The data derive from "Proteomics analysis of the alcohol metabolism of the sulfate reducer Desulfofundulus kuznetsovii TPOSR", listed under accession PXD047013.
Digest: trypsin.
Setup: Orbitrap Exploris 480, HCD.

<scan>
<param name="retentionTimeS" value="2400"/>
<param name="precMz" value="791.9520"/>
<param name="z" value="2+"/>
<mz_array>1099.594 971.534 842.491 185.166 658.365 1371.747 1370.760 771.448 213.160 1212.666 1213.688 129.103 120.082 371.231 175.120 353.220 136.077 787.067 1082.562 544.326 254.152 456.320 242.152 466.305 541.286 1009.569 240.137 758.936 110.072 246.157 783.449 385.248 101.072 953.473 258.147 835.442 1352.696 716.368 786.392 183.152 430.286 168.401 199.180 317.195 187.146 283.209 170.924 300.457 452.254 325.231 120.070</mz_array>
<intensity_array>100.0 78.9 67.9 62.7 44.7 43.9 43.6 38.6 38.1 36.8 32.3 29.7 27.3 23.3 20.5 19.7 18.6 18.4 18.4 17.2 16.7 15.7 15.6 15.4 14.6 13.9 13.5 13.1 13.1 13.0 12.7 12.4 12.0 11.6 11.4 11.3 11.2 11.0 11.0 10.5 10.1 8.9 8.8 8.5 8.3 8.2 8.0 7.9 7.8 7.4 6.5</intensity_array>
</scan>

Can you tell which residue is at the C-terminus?
Arginine, i.e. R.

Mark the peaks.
[(175.120, "y1 +R"), (246.157, "y2 +A"), (317.195, "y3 +A"), (430.286, "y4 +L"), (544.326, "y5 +N"), (658.365, "y6 +N"), (771.448, "y7 +I"), (842.491, "y8 +A"), (971.534, "y9 +E"), (1099.594, "y10 +Q"), (1212.666, "y11 +L"), (1370.760, "y13 +GT"), (213.160, "b2 +LV"), (371.231, "b4 +GT"), (1082.562, "y10-NH3"), (541.286, "y10-H2O++"), (353.220, "b4-H2O"), (466.305, "b5-H2O"), (185.166, "a2"), (783.449, "precursor-NH3++"), (240.137, "internal VGT-H2O"), (242.152, "internal LQ"), (258.147, "internal VGT"), (101.072, "Q immonium")]

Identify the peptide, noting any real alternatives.
LVGTLQEAINNLAAR
Confidence: near certain, 99%
Not ruled out: n/a

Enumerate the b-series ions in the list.
b2 and b4.